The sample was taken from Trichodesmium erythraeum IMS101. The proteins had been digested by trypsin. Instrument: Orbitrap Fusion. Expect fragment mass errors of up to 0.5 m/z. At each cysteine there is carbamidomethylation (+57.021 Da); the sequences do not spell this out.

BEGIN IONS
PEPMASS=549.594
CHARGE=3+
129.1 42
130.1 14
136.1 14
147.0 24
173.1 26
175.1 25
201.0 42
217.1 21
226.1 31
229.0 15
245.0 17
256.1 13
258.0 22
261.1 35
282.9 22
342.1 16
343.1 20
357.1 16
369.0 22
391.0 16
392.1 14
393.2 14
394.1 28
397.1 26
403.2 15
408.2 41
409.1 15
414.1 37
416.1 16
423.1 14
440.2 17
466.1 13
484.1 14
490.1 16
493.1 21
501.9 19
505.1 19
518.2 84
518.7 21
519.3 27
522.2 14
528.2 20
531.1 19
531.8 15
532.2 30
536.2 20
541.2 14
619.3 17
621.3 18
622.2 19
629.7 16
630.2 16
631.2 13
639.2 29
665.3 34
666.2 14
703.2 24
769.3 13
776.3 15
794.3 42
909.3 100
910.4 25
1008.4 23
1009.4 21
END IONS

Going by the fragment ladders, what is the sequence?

The uncharged mass of the precursor at m/z 549.594 (3+) is 1645.760 Da.

y ladder as read from the C-terminus, with water plus a proton (19.018) as the base:
y1 147.0: +128.0 = K/Q
y2 261.1: +114.1 = N
y3 408.2: +147.1 = F
y4 536.2: +128.0 = K/Q
y5 665.3: +129.1 = E
y6 794.3: +129.0 = E
y7 909.3: +115.0 = D
y8 1008.4: +99.1 = V
Whole peptide (MH+) minus the last y ion: 638.4 = an unassigned stretch

b series, read from the N-terminus, starting from a proton (1.007):
b2 229.0: +228.0 = a gap consistent with D + L/I, or E + V, or M + P, or N + N
b3 357.1: +128.1 = K/Q
b4 414.1: +57.0 = G
b6 639.2: +225.1 = a gap consistent with K/Q + P

These steps get as far as [228.0 Da](K/Q)G[225.1 Da]VDEE(K/Q)FN(K/Q), leaving the gaps open.

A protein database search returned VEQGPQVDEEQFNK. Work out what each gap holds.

VE accounts for the 228.0 gap (calc. 228.111).
PQ accounts for the 225.1 gap (calc. 225.111).
Calculated mass 1645.758 Da; observed 1645.760 Da.

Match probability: 99%
Ion assignments:
909.3	y7
518.2	y4-18
794.3	y6
201.0	a2
129.1	y1-18
408.2	y3
414.1	b4
261.1	y2
665.3	y5
639.2	b6
397.1	b4-17
910.4	y7 isotope
147.0	y1
1008.4	y8
493.1	b5-18
536.2	y4
622.2	b6-17
505.1	y8^2
621.3	b6-18
357.1	b3
229.0	b2
776.3	y6-18
409.1	y3 isotope
666.2	y5 isotope